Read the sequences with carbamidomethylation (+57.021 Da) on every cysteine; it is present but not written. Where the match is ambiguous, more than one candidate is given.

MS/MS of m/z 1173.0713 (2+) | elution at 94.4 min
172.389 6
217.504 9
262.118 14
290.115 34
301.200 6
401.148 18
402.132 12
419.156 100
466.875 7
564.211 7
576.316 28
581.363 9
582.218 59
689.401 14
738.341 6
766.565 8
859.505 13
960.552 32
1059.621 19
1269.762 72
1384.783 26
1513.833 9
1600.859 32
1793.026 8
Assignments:
- y6, 576.316
- y7, 689.401
- y9, 859.505
- y10, 960.552
- y11, 1059.621
- y13, 1269.762
- y14, 1384.783
- y15, 1513.833
- y16, 1600.859
- b2, 290.115
- b3, 419.156
- b4, 582.218
- b3-H2O, 401.148
- b3-NH3, 402.132
- b4-H2O, 564.211
- a2, 262.118
- PIVTGL internal, 581.363
Best hit: (fo)-NFEYYSEDPIVTGLIGAAMVK
Confidence in the match: moderate

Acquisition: This sample is of Segatella baroniae B14 origin. Sample conditions: strain: B14; material: cells; medium: M2-B. Digestion protease: trypsin. The peptide ions were fragmented by HCD; the mass spectrometer was Q Exactive HF.